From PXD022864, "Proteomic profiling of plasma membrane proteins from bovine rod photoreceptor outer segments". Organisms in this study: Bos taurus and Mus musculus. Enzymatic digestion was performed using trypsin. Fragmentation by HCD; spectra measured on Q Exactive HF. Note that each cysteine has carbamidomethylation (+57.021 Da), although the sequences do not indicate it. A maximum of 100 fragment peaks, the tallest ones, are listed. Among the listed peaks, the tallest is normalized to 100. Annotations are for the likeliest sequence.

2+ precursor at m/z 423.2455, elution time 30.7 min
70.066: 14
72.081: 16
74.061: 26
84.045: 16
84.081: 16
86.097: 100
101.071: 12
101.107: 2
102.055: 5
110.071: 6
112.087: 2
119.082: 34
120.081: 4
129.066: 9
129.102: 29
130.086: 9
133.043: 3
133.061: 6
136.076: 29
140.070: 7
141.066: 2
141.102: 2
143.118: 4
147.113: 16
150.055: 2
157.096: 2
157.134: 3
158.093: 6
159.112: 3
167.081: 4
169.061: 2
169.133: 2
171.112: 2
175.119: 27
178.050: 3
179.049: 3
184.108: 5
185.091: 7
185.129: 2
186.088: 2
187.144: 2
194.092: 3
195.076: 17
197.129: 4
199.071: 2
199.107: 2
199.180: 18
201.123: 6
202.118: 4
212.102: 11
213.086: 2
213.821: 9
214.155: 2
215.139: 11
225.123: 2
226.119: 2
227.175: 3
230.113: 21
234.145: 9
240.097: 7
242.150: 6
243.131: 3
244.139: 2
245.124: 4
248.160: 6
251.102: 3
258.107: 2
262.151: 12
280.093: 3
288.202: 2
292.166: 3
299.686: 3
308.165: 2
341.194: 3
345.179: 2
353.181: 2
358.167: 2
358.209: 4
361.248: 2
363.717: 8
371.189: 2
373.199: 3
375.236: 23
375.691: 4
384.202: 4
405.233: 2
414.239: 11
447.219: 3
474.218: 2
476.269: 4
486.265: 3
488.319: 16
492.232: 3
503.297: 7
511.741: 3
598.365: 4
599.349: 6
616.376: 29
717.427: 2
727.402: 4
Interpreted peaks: 175.119 is y1 +R | 288.202 is y2 +L | 375.236 is y3 +S | 503.297 is y4 +Q | 616.376 is y5 +I | 717.427 is y6 +T | 230.113 is b2 +QT | 158.093 is y1-NH3 | 358.209 is y3-NH3 | 486.265 is y4-NH3 | 598.365 is y5-H2O | 599.349 is y5-NH3 | 299.686 is y5-H2O²⁺ | 212.102 is b2-H2O | 213.086 is b2-NH3 | 101.071 is a1 | 202.118 is a2 | 414.239 is parent-H2O²⁺ | 74.061 is T immonium | 84.045 is Q-NH3 immonium | 86.097 is L/I immonium | 112.087 is R-NH3 immonium
Proposed peptide: QTIQSLR [98%]
Precursor mass error: -0.3 ppm | Backbone bonds with an ion: 6 of 6 | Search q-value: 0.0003